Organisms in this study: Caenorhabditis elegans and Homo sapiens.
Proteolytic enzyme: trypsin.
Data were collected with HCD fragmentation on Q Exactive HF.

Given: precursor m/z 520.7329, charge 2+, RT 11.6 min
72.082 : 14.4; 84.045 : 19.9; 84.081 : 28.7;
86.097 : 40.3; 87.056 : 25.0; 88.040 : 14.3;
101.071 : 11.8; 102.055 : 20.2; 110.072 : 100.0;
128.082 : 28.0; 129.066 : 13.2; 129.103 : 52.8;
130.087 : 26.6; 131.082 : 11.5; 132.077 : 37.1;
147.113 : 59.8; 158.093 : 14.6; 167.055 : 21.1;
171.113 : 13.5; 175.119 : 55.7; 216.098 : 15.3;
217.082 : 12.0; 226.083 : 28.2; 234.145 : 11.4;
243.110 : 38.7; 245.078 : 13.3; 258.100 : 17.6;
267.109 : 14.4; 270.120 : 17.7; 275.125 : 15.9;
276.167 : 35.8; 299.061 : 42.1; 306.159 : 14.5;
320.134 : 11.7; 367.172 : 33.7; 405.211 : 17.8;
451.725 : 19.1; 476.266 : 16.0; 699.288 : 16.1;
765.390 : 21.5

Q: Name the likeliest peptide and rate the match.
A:
  NQVAM[+15.9949]NPHN [near certain, 98%]

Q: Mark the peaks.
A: 270.120 -> y2+, 367.172 -> y3+, 699.288 -> y6+, 243.110 -> b2+, 226.083 -> b2-NH3+, 87.056 -> a1+, 72.082 -> Imm-V, 84.045 -> Imm-Q-NH3, 101.071 -> Imm-Q, 110.072 -> Imm-H